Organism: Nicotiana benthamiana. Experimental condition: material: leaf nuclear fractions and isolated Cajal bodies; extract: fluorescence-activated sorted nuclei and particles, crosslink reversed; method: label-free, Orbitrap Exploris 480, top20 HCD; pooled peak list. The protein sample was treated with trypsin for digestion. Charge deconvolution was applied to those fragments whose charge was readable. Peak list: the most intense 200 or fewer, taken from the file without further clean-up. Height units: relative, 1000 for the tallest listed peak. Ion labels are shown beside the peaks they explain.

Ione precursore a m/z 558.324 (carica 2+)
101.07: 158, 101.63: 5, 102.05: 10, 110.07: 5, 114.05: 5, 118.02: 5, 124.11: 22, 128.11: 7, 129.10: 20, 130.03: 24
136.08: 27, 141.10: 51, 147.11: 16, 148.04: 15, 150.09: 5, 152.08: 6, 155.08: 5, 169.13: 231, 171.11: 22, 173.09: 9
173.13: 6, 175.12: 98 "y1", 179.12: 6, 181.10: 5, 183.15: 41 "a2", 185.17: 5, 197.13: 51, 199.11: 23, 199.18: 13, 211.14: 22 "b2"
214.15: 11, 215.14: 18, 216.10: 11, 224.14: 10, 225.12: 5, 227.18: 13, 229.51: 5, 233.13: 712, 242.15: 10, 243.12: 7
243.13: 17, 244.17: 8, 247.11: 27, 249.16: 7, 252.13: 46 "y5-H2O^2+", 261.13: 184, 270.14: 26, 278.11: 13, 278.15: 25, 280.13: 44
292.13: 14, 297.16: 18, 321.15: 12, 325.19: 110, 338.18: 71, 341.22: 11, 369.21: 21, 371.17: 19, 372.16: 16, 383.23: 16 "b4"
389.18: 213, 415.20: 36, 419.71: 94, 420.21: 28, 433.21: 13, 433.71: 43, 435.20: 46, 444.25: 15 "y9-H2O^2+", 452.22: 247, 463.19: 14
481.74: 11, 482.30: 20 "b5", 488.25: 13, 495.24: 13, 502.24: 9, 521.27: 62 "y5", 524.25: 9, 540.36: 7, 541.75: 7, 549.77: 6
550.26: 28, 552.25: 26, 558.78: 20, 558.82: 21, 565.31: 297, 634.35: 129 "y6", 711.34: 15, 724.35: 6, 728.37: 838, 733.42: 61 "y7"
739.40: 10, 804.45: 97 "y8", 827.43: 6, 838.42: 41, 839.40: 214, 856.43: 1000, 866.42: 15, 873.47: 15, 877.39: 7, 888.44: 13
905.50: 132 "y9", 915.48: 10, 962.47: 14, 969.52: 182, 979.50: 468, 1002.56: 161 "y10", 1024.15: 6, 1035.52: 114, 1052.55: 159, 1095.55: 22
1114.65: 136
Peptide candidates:
1) LPTAVLSTSAR (high, 90%)
Mods: none | Elemental formula: C48H86N14O16 | Theoretical neutral mass: 1114.6346 Da | Matched intensity: 12% | Bonds covered: 7 of 10 | Order not shown by the fragments: S7-A10